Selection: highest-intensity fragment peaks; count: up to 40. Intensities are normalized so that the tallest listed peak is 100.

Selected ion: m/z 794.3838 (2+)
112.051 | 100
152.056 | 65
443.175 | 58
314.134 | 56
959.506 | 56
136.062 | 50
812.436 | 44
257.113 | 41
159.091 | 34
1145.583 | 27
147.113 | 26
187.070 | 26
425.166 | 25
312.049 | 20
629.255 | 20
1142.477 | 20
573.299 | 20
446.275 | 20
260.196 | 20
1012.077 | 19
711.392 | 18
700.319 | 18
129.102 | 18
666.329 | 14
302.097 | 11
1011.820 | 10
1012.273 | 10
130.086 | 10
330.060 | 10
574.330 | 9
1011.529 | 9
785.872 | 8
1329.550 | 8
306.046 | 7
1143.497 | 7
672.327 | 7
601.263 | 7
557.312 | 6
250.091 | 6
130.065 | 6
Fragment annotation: 147.113 y1 +K; 260.196 y2 +L; 446.275 y3 +W; 574.330 y4 +Q; 711.392 y5 +H; 812.436 y6 +T; 959.506 y7 +F; 1145.583 y8 +W; 573.299 y8++; 666.329 y10++ +GE; 257.113 b2 +[+27.9949]-ID; 314.134 b3 +G; 443.175 b4 +E; 629.255 b5 +W; 1142.477 b9; 129.102 y1-H2O; 130.086 y1-NH3; 557.312 y4-NH3; 425.166 b4-H2O; 601.263 a5; 785.872 p-NH3++; 187.070 internal GE; 302.097 internal DGE; 159.091 immonium W
Sequences that fit:
* [+27.9949]-IDGEWFTHQWLK	90%
Modified residues: formylation on the N-terminus | Mass error: +0.8 ppm | Matched intensity: 63% | Cleavages seen: 10 of 11 | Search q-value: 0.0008 | From protein: 2,3,4,5-tetrahydropyridine-2,6-dicarboxylate N-succinyltransferase (dapD, Q9ABE7) | Location: 48-59

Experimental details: The sample was taken from Caulobacter vibrioides NA1000. Experimental condition: strain: NA1000; material: cells; genotype: wild type; time: exponential phase; medium: PYE; extract: SCX fraction, IMAC phosphopeptide enrichment. enzyme=trypsin. The mass spectrometer used was Q Exactive, with HCD as the fragmentation method.